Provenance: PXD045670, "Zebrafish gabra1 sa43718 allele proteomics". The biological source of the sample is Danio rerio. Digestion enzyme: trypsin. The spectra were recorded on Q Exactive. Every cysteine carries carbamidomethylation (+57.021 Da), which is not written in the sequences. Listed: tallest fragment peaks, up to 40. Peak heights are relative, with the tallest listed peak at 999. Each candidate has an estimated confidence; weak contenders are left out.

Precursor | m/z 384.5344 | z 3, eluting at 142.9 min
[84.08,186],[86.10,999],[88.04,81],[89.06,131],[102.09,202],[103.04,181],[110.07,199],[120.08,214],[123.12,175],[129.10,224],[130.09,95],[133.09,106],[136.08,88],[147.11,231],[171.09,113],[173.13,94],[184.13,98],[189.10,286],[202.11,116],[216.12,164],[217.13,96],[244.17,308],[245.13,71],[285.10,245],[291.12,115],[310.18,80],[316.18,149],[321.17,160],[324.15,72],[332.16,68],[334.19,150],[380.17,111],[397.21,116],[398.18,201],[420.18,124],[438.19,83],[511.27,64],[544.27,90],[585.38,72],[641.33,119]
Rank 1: HM(+15.99)LLPFSYK (very high)
Formula: C55H82N12O13S | Share of listed intensity explained: 59% | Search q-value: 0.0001 | Protein match: Apolipoprotein Bb, tandem duplicate 1 isoform X1 (apobb.1, A0A8M2B7H0) | Species: Danio rerio | Neutral mass: 1150.581 Da
Annotated peaks: 84.08 is imm(K-NH3), 86.10 is imm(L/I), 110.07 is imm(H), 120.08 is imm(F), 129.10 is y1-H2O+, 130.09 is y1-NH3+, 136.08 is imm(Y), 147.11 is y1+, 217.13 is int(PF-CO), 245.13 is int(PF), 285.10 is b2+, 310.18 is y2+, 321.17 is y5++, 332.16 is int(PFS), 334.19 is b3-CH4SO+, 380.17 is b3-H2O+, 397.21 is y3+, 398.18 is b3+, 511.27 is b4+, 544.27 is y4+, 641.33 is y5+